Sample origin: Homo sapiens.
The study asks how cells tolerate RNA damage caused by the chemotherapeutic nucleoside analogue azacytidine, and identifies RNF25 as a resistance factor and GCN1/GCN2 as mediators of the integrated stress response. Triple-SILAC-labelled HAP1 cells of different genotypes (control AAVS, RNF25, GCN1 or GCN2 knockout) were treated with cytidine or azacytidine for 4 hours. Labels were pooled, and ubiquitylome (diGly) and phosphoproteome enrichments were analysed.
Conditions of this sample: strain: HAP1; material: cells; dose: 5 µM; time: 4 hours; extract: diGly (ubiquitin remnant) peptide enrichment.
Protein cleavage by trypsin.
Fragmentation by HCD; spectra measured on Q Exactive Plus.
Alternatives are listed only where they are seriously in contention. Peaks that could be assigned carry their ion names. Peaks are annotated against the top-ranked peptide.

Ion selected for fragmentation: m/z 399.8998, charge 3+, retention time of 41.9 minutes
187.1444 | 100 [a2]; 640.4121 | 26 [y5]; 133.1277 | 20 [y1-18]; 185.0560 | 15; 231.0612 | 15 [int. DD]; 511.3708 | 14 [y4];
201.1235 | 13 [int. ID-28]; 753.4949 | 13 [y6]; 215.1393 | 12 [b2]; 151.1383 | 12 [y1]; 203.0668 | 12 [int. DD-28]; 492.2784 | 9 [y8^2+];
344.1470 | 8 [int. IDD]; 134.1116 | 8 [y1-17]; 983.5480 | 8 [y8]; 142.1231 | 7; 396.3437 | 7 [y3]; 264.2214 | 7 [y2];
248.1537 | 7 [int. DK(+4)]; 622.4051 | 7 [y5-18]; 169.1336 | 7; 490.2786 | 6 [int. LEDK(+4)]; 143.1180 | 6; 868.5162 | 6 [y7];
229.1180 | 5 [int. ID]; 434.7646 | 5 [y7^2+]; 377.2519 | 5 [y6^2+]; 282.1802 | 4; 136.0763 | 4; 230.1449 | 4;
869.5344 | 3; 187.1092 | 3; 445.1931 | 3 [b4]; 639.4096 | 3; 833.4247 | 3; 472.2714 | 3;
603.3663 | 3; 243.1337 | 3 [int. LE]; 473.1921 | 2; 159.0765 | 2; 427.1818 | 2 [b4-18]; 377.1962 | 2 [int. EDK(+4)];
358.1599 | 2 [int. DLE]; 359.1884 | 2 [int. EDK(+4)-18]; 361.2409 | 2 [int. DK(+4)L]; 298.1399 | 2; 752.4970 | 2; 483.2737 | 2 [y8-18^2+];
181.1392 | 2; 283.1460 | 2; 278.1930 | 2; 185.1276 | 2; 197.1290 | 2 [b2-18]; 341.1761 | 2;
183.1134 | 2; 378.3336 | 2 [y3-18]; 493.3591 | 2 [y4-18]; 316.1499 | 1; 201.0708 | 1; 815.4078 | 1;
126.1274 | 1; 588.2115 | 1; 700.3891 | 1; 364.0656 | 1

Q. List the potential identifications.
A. TIDDLEDK(+4)LK(+4)
How sure: 99%

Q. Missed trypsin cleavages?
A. No.

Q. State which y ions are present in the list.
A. y1, y2, y3, y4, y5, y6, y7 and y8.